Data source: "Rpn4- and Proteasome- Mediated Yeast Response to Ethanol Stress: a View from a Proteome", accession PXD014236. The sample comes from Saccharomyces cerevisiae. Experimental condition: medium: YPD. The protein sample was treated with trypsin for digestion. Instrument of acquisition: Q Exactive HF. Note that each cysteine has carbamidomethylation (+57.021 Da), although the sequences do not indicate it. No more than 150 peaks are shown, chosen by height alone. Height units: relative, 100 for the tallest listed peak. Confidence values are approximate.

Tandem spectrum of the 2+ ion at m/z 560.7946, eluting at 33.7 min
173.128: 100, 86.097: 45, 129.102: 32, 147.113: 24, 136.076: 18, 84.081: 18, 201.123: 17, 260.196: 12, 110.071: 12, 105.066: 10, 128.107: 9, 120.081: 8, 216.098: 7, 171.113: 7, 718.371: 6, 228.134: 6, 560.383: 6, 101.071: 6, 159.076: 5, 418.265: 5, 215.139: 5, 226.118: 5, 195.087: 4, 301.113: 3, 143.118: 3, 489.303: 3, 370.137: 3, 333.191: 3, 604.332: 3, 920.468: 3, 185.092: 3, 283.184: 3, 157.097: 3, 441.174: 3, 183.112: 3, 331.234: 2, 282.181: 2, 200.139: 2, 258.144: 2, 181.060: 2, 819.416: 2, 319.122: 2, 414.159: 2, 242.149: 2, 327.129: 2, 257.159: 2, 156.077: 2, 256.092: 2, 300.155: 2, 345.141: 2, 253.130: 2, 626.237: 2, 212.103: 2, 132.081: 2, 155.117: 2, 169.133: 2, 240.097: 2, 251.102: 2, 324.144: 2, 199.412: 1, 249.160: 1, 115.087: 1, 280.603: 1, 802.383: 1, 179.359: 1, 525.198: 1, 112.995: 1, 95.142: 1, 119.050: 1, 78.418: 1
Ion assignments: 84.081 is immonium K-17; 86.097 is immonium L/I; 129.102 is y1-18; 147.113 is y1; 159.076 is internal AS; 173.128 is a2; 183.112 is b2-18; 201.123 is b2; 215.139 is internal IT; 216.098 is internal TN; 260.196 is y2; 301.113 is internal NDA; 331.234 is y3; 345.141 is internal DASA; 418.265 is y4; 489.303 is y5; 604.332 is y6; 718.371 is y7; 819.416 is y8; 920.468 is y9
Sequence: SITTNDASAIK
Estimated probability: 99%
Formula: C46H81N13O19
Mass error: -2.2 ppm
Backbone bonds with an ion: 9 of 10
Measured neutral mass: 1119.575 Da
Peptide ends: one end was not made by the enzyme
Order not fixed by the main ion series: S1-I2